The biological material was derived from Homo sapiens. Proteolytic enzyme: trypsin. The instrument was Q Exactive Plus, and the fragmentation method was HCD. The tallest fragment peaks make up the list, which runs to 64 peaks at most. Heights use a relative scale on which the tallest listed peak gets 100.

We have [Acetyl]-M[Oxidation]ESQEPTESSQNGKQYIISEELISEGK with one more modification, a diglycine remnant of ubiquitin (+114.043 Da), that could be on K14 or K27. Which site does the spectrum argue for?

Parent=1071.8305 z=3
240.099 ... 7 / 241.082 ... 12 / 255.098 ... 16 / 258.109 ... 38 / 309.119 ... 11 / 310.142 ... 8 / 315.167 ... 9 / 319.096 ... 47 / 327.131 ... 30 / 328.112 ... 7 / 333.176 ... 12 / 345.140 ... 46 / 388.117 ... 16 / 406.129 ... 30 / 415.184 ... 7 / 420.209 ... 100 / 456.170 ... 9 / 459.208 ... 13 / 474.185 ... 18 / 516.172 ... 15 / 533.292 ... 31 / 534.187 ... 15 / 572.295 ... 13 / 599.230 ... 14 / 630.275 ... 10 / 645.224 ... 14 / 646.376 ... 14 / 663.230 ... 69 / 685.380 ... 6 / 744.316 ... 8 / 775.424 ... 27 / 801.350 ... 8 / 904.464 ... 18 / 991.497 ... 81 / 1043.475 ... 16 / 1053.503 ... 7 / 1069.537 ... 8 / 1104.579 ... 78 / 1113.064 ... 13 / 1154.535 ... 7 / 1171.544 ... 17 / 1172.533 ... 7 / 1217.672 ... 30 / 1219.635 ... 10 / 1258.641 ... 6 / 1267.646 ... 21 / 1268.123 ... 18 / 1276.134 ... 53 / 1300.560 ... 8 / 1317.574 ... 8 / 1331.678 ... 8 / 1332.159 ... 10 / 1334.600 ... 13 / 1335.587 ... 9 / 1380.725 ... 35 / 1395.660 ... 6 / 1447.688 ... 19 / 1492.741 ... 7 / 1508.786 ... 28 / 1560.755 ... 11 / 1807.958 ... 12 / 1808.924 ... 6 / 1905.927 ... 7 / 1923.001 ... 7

[Acetyl]-M[Oxidation]ESQEPTESSQNGK[GG]QYIISEELISEGK, modified at K14. A fit to y4 at 420.209, y9 at 991.497 and y10 at 1104.579 is obtained with K14 and not with K27.

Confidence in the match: 99%
Annotation: 240.10: int. QE-H2O, 255.10: b2-CH4SO, 258.11: int. QE, 315.17: y3-H2O, 319.10: b2, 327.13: int. ESQ-H2O, 333.18: y3, 345.14: int. ESQ, 388.12: b3-H2O, 406.13: b3, 415.18: int. PTES, 420.21: y4, 459.21: int. ISEE, 474.19: int. ESQE, 516.17: b4-H2O, 533.29: y5, 534.19: b4, 599.23: b5-CH4SO, 630.28: int. PTESSQ, 645.22: b5-H2O, 646.38: y6, 663.23: b5, 775.42: y7, 904.46: y8, 991.50: y9, 1104.58: y10, 1217.67: y11, 1276.13: y22^2, 1380.73: y12, 1508.79: y13, 1807.96: y15